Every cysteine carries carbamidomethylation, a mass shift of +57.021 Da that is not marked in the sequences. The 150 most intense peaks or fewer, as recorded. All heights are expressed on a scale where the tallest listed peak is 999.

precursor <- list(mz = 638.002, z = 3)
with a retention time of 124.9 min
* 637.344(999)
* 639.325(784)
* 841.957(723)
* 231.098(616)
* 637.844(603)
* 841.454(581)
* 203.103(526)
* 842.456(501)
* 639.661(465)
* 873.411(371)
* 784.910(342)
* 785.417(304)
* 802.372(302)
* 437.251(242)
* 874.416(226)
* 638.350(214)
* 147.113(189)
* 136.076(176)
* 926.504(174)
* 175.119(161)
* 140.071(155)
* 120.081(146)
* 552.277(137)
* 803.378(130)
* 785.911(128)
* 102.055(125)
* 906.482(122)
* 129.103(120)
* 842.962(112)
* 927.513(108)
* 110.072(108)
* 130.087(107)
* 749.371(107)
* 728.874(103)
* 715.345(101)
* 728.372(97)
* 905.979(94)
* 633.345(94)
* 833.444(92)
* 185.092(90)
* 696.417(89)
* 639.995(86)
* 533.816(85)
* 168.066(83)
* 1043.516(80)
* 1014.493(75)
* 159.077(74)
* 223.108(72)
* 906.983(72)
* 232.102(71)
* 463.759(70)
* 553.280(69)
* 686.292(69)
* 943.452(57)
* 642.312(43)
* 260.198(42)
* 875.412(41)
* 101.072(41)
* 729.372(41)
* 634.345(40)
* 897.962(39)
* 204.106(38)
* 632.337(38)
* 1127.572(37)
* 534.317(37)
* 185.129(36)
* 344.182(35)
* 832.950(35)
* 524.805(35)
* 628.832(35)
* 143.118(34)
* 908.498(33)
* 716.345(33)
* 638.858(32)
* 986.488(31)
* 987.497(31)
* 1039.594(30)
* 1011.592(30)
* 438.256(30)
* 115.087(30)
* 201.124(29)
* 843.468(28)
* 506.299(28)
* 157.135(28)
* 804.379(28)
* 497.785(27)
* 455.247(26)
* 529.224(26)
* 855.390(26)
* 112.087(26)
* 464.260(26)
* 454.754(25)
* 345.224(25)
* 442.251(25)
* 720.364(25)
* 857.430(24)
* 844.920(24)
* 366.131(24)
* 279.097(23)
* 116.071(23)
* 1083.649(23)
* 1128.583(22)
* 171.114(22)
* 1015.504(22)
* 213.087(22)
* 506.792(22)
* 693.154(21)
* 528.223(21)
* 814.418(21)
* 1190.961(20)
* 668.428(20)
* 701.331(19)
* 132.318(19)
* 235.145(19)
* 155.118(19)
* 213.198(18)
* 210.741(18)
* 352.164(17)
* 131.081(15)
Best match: TEIIRQQGLASYDYVR (high)
Bond coverage: 12 of 15 | Source protein: Plectin (PLEC, Q15149) | Taxon: Homo sapiens | Neutral mass: 1910.984 Da
Fragment assignments: 101.072 immonium Q, 102.055 immonium E, 112.087 immonium R-NH3, 131.081 internal AS-CO, 136.076 immonium Y, 143.118 internal GL-CO, 157.135 internal LA-CO, 159.077 internal AS, 171.114 internal GL, 175.119 y1+, 185.129 internal LA, 203.103 a2+, 204.106 a2+ iso1, 213.087 b2-H2O+, 231.098 b2+, 232.102 b2+ iso1, 279.097 internal YD, 344.182 b3+, 366.131 internal SYD, 437.251 y3+, 438.256 y3+ iso1, 454.754 b8-H2O++, 455.247 b8-NH3++, 463.759 b8++, 464.260 b8++ iso1, 552.277 y4+, 553.280 y4+ iso1, 715.345 y5+, 716.345 y5+ iso1, 728.372 y12++, 728.874 y12++ iso1, 729.372 y12++ iso2, 784.910 y13++, 785.417 y13++ iso1, 802.372 y6+, 803.378 y6+ iso1, 804.379 y6+ iso2, 832.950 y14-NH3++, 841.454 y14++, 841.957 y14++ iso1, 842.456 y14++ iso2, 842.962 y14++ iso3, 855.390 y7-H2O+, 873.411 y7+, 874.416 y7+ iso1, 875.412 y7+ iso2, 905.979 y15++, 906.482 y15++ iso1, 906.983 y15++ iso2, 908.498 b8-H2O+, 926.504 b8+, 927.513 b8+ iso1, 986.488 y8+, 987.497 y8+ iso1, 1011.592 a9+, 1039.594 b9+, 1043.516 y9+

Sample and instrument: The sample was sourced from Homo sapiens. Conditions of this sample: material: cells; extract: HLA class I bound peptides (immunoprecipitation); fraction: SCX fraction 2. Fragmentation = HCD.